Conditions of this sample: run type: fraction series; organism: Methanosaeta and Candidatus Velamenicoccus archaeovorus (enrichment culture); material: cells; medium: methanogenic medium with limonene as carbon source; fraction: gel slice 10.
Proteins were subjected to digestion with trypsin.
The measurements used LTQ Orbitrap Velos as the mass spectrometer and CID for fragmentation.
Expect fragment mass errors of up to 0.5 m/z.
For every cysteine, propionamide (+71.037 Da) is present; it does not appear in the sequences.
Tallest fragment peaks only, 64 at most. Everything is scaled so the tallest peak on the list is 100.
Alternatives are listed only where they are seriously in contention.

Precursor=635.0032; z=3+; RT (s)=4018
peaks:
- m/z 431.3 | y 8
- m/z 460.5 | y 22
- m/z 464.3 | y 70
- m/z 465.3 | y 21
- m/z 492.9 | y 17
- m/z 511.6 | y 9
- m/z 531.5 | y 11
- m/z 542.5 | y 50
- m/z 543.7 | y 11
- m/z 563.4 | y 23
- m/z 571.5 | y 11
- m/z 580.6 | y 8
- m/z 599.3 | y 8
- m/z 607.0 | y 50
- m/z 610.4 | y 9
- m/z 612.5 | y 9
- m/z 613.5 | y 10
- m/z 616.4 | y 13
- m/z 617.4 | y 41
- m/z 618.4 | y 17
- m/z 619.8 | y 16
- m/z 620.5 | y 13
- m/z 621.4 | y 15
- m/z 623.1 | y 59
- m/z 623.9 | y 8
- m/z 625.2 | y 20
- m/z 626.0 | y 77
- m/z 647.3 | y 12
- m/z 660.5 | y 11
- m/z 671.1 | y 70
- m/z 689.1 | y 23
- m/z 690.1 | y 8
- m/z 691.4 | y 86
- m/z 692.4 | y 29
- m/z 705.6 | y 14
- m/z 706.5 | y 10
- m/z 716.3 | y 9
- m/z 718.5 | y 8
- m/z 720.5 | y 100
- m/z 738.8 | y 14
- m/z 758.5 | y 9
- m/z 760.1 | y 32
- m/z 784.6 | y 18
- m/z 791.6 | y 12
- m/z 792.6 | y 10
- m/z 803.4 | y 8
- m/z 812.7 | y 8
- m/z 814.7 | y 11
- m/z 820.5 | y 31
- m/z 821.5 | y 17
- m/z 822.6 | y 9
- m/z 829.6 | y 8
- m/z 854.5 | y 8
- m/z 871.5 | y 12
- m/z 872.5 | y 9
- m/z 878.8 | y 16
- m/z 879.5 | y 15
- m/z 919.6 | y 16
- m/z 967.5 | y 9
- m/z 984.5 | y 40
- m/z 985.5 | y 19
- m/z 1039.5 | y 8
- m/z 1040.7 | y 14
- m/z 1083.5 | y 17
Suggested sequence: VDLANNMLIVEGAVPGYK
ID confidence: highly likely
Molecular formula: C85H139N21O26S; Monoisotopic mass: 1901.9921 Da; Mass error: -2.3 ppm; Share of listed intensity explained: 57%; Bond coverage: 7 of 17; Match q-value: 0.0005; Precursor neutral mass: 1901.988 Da; Order taken from the database: V1-M7, G12-A13, P15-K18
Peak annotations: 464.3 (y4+) | 563.4 (y5+ +V) | 691.4 (y7+ +GA) | 820.5 (y8+ +E) | 919.6 (y9+ +V) | 460.5 (y9++) | 758.5 (b7+) | 871.5 (b8+ +L) | 984.5 (b9+ +I) | 492.9 (b9++) | 1083.5 (b10+ +V) | 542.5 (b10++) | 607.0 (b11++ +E) | 671.1 (b13++ +GA) | 720.5 (b14++ +V) | 616.4 (y6-H2O+) | 803.4 (y8-NH3+) | 610.4 (b6-NH3+) | 854.5 (b8-NH3+) | 760.1 (b15-H2O++) | 599.3 (a6+) | 465.3 (y4+ 13C) | 692.4 (y7+ 13C) | 821.5 (y8+ 13C) | 872.5 (b8+ 13C) | 985.5 (b9+ 13C)